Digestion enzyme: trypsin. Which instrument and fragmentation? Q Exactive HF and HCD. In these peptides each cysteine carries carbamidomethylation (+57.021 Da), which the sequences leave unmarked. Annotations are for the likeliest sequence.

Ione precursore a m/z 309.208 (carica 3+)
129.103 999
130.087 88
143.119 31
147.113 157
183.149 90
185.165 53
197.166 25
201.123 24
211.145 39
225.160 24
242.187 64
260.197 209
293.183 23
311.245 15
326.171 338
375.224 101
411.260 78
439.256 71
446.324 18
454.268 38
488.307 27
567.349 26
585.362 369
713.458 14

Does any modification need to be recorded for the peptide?
No, none to report.

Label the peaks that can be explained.
m/z 147.113: y1+ +K
m/z 260.197: y2+ +I
m/z 375.224: y3+ +D
m/z 488.307: y4+ +I
m/z 585.362: y5+ +P
m/z 293.183: y5++
m/z 713.458: y6+ +K
m/z 129.103: y1-H2O+
m/z 130.087: y1-NH3+
m/z 242.187: y2-H2O+
m/z 567.349: y5-H2O+
m/z 211.145: b4-NH3++
m/z 185.165: a2+
m/z 326.171: internal-PID
m/z 439.256: internal-PIDI
m/z 454.268: internal-KPID

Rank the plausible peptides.
VLKPIDIK
Probability correct: 99%

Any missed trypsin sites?
No.